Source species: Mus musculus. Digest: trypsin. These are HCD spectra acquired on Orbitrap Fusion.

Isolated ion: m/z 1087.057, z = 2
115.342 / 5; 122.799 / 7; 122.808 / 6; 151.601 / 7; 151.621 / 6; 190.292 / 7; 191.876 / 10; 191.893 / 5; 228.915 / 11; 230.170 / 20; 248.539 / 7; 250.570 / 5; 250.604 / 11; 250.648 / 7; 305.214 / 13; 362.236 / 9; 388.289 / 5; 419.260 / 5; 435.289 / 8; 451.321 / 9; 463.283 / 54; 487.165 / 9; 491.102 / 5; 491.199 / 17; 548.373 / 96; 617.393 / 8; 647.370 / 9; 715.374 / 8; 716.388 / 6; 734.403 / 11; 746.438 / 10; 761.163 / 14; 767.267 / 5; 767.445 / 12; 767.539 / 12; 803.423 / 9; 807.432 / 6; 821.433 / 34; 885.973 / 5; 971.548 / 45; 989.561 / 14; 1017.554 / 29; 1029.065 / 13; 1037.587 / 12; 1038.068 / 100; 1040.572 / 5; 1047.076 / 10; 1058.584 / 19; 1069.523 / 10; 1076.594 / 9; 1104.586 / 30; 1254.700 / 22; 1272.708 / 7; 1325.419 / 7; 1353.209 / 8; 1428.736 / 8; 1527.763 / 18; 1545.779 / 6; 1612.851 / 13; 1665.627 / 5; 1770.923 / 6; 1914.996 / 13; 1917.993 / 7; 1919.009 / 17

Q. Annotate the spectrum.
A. [(451.321, "y1"), (548.373, "y2"), (715.374, "y3"), (1069.523, "y6"), (362.236, "b1"), (463.283, "b2"), (647.370, "b4"), (734.403, "b5"), (821.433, "b6"), (1017.554, "b8"), (1104.586, "b9"), (617.393, "y3-H3PO4"), (746.438, "y4-H3PO4"), (971.548, "y6-H3PO4"), (1058.584, "y7-H3PO4"), (1254.700, "y9-H3PO4"), (1612.851, "y13-H3PO4"), (716.388, "b5-H2O"), (803.423, "b6-H2O"), (1527.763, "b13-H3PO4"), (435.289, "a2"), (989.561, "a8"), (1076.594, "a9"), (1038.068, "precursor-H3PO4^2"), (305.214, "intact tag")]

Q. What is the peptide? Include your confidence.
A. [TMTpro]-GTPSSSPVSPQES[Phospho]PK[TMTpro]
Confidence: 0.99
Alternative assignments: n/a

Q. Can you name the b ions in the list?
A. b1, b2, b4, b5, b6, b8 and b9.

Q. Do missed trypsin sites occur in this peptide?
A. The peptide contains none.

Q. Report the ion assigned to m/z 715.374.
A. At m/z 715.374 the ion is y3, which denotes the last 3 residues (SPK), charge 1+.